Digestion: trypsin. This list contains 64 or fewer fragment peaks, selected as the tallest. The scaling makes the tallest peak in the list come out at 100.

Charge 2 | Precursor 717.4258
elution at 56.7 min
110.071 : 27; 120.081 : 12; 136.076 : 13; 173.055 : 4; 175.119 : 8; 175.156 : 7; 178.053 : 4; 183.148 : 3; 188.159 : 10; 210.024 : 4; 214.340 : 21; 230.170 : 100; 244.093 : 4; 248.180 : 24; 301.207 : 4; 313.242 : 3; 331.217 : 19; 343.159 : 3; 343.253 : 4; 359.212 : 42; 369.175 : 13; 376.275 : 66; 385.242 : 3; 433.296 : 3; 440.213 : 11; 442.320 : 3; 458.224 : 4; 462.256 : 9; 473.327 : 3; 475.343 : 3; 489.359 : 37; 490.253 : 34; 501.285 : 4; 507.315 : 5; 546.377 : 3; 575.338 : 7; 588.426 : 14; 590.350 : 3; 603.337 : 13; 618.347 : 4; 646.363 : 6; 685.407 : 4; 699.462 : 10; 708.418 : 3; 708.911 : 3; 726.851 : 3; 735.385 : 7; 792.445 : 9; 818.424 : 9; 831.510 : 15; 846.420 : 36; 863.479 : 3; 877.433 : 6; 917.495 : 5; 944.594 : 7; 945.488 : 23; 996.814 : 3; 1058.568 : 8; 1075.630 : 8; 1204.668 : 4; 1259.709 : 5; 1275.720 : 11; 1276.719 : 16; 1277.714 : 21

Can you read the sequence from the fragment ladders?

Precursor m/z = 717.4258, charge = 2+, neutral mass = 1432.837 Da.

y series, C-terminal end first, starting from the mass of water plus a proton (19.018):
y1 376.275: +357.257 = K(+229.16)
y2 489.359: +113.084 = L/I
y3 588.426: +99.067 = V
y5 831.510: +243.084 = a gap that fits D + Q, or E + N, or G + W (order open)
y6 944.594: +113.084 = L/I
y7 1075.630: +131.036 = M
Difference between MH+ and the last y ion: 358.21 = E with the terminal +229.16

Series: b; read from: N-terminus; start: a proton (1.007):
b1 359.212: +358.205 = E with the terminal +229.16
b2 490.253: +131.041 = M
b3 603.337: +113.084 = L/I
b5 846.420: +243.083 = a gap that fits D + Q, or E + N, or G + W (order open)
b6 945.488: +99.068 = V
b7 1058.568: +113.080 = L/I
Delta (MH+ - H2O - last b): 357.27 = K(+229.16)

These singly charged ions give only part of the sequence: [+229.1629]-EML[gap 243.083]VLK[+229.1629]. L = Leu or Ile.

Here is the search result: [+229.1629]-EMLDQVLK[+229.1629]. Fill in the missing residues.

Gap 243.083 -> DQ (243.086)
Its calculated mass is 1432.837 Da, and the precursor gives 1432.837.

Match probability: 99%
Peak identities:
  230.170 whole tag
  244.093 internal DQ
  331.217 a1
  343.159 internal DQV
  359.212 b1
  376.275 y1
  462.256 a2
  489.359 y2
  490.253 b2
  575.338 a3
  588.426 y3
  603.337 b3
  699.462 y4-NH3
  708.418 precursor-H2O²⁺
  708.911 precursor-NH3²⁺
  818.424 a5
  831.510 y5
  846.420 b5
  917.495 a6
  944.594 y6
  945.488 b6
  1058.568 b7
  1075.630 y7